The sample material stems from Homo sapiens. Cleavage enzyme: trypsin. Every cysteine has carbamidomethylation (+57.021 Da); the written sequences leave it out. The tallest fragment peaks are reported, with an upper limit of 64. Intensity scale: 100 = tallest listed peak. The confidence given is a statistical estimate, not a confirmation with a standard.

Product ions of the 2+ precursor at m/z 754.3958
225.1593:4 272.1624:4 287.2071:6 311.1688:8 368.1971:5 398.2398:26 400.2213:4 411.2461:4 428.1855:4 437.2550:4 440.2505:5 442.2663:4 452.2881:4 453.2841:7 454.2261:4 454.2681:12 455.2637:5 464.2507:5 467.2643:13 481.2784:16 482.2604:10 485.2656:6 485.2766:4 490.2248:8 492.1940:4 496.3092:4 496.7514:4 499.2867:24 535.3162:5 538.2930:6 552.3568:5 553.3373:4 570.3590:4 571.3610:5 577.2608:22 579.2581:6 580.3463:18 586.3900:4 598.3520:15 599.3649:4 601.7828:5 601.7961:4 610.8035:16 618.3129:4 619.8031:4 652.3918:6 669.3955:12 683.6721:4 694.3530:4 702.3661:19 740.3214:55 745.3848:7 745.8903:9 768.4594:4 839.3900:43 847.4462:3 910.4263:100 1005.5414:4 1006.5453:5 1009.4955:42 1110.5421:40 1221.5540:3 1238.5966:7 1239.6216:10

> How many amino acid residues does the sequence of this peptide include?
Residues: 14.

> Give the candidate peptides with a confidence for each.
LGVQTVAVYSEADR
Posterior probability: 0.99
Alternatives: nothing close

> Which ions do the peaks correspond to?
490.2248 y4, 577.2608 y5, 740.3214 y6, 839.3900 y7, 910.4263 y8, 1009.4955 y9, 1110.5421 y10, 1238.5966 y11, 619.8031 y11^2+, 398.2398 b4, 499.2867 b5, 598.3520 b6, 669.3955 b7, 768.4594 b8, 610.8035 y11-H2O^2+, 481.2784 b5-H2O, 482.2604 b5-NH3, 580.3463 b6-H2O, 570.3590 a6, 745.3848 parent-H2O^2+, 272.1624 int. TVA, 400.2213 int. QTVA, 745.8903 parent-H2O^2+ 13C

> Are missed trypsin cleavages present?
No.